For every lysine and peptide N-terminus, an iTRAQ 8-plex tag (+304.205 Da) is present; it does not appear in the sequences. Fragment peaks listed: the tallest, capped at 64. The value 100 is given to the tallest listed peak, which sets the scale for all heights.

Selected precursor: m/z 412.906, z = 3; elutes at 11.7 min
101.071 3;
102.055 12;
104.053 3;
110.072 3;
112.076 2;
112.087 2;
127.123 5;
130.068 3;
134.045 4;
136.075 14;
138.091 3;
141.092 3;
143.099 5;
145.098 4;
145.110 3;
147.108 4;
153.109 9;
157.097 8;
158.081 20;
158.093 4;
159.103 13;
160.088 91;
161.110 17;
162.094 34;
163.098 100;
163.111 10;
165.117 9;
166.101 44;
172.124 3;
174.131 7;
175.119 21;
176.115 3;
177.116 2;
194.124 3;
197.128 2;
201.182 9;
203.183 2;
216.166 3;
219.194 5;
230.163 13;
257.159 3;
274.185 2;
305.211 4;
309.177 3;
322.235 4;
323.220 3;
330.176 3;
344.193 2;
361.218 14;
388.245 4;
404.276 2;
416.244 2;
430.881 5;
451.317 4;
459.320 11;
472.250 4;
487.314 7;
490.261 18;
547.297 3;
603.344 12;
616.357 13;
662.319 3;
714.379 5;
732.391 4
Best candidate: TVELESVR (prob. 99%)
Chemical formula: C46[13C]7H93N14[15N]O18
Matched intensity: 20%
Bond coverage: 6 of 7
Protein: Neurofilament medium chain a (A0A3Q1HS12)
Protein's organism: Acanthochromis polyacanthus
Observed mass: 1235.696 Da
Residues whose order the peaks leave open: T1-V2
What each peak is: y1 = 175.119 | y4 = 490.261 | y3 = 361.218 | b3-H2O = 616.357 | Imm-E = 102.055 | y5 = 603.344 | b2-H2O = 487.314 | y6-H2O = 714.379 | y4-H2O = 472.250 | y6 = 732.391 | tag ion = 305.211 | y1-NH3 = 158.093 | y2-NH3 = 257.159 | y3-NH3 = 344.193 | Imm-R-NH3 = 112.087 | y2 = 274.185

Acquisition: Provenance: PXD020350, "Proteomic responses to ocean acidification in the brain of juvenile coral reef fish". Organism: Acanthochromis polyacanthus. Digested with trypsin. The instrument in this experiment was Q Exactive HF.